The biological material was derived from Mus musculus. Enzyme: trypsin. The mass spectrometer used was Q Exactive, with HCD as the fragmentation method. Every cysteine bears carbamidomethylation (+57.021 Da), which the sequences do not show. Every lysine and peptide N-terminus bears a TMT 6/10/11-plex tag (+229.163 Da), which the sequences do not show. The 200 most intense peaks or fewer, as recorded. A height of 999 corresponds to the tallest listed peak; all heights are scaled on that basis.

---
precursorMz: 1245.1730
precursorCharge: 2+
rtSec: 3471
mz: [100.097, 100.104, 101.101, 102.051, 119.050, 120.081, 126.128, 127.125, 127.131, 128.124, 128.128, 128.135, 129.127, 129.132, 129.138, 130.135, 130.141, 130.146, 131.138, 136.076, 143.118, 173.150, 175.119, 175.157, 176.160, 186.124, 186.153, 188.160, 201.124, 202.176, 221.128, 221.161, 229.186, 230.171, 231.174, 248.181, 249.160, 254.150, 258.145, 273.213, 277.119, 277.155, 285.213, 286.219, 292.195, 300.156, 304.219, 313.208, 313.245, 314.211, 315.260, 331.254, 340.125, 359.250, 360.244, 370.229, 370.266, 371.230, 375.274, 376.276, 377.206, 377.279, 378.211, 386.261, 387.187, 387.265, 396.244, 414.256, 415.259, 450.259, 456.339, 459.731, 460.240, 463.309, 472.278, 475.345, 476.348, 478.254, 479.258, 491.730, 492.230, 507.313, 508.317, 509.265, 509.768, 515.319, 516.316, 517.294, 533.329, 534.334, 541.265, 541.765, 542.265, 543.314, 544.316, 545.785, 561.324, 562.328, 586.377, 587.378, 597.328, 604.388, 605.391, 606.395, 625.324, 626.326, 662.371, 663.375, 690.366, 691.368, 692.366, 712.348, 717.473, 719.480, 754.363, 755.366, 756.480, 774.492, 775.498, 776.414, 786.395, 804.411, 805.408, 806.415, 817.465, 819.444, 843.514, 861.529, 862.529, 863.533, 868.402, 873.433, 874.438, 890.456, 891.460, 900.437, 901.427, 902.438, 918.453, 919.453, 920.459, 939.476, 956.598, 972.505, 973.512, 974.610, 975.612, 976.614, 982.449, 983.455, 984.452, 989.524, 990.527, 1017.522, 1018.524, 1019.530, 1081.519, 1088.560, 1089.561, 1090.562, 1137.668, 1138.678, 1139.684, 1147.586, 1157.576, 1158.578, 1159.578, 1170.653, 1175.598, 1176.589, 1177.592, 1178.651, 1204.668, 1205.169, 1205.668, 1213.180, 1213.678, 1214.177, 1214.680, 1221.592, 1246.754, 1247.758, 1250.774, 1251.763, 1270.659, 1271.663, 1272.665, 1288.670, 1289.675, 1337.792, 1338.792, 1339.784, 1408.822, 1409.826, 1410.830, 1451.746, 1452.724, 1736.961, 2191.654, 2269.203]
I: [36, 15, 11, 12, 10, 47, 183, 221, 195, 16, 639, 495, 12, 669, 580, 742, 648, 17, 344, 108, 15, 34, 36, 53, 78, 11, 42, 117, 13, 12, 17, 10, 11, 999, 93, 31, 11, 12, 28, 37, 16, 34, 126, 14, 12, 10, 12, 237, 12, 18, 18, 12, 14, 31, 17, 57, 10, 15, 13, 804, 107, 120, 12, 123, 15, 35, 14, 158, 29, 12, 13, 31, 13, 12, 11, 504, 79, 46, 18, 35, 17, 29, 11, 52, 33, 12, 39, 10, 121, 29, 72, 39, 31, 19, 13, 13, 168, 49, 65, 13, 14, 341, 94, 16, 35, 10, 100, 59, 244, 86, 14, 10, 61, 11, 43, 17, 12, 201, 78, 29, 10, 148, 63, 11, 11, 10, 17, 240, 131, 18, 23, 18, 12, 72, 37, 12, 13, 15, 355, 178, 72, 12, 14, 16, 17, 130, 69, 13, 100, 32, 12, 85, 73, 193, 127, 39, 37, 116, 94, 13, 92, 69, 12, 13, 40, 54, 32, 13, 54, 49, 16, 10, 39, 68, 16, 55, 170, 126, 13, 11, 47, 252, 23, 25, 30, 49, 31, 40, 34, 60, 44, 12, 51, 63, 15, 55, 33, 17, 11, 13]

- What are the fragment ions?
  120.08 is imm F, 126.13 is reporter, 127.13 is reporter, 127.13 is reporter, 128.12 is reporter, 128.13 is reporter, 128.14 is reporter, 129.13 is reporter, 129.13 is reporter, 129.14 is reporter, 130.14 is reporter, 130.14 is reporter, 130.15 is reporter, 131.14 is reporter, 136.08 is imm Y, 230.17 is intact tag, 231.17 is intact tag+i, 258.15 is VAS internal, 300.16 is GIE internal, 359.25 is y1-NH3, 371.23 is VASL internal, 376.28 is y1, 377.21 is b1, 377.28 is y1+i, 378.21 is b1+i, 387.19 is SGIE internal, 414.26 is b2-CH4SO, 415.26 is b2-CH4SO+i, 450.26 is a2, 460.24 is b2-H2O, 475.35 is y2, 476.35 is y2+i, 478.25 is b2, 479.26 is b2+i, 561.32 is b3-CH4SO, 562.33 is b3-CH4SO+i, 586.38 is y3-H2O, 587.38 is y3-H2O+i, 597.33 is a3, 604.39 is y3, 605.39 is y3+i, 606.40 is y3+2i, 625.32 is b3, 626.33 is b3+i, 690.37 is b4-CH4SO, 691.37 is b4-CH4SO+i, 692.37 is b4-CH4SO+2i, 717.47 is y4, 754.36 is b4, 755.37 is b4+i, 756.48 is y5-H2O, 774.49 is y5, 775.50 is y5+i, 804.41 is b5-CH4SO, 805.41 is b5-CH4SO+i, 806.42 is b5-CH4SO+2i, 843.51 is y6-H2O, 861.53 is y6, 862.53 is y6+i, 863.53 is y6+2i, 868.40 is b5, 918.45 is b6-CH4SO, 919.45 is b6-CH4SO+i, 920.46 is b6-CH4SO+2i, 956.60 is y7-H2O, 974.61 is y7, 975.61 is y7+i, 976.61 is y7+2i, 982.45 is b6, 983.46 is b6+i, 984.45 is b6+2i, 1017.52 is b7-CH4SO, 1018.52 is b7-CH4SO+i, 1019.53 is b7-CH4SO+2i, 1081.52 is b7, 1088.56 is b8-CH4SO, 1089.56 is b8-CH4SO+i, 1090.56 is b8-CH4SO+2i, 1137.67 is y8, 1138.68 is y8+i, 1139.68 is y8+2i, 1175.60 is b9-CH4SO, 1213.18 is precursor-CH4SO^2, 1221.59 is b9-H2O, 1288.67 is b10-CH4SO, 1289.68 is b10-CH4SO+i, 1337.79 is y10, 1338.79 is y10+i, 1339.78 is y10+2i, 1408.82 is y11, 1409.83 is y11+i, 1410.83 is y11+2i, 1451.75 is b11-CH4SO

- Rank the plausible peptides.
  M[Oxidation]TFENNVASLYLSGIEVK
P(correct): 99%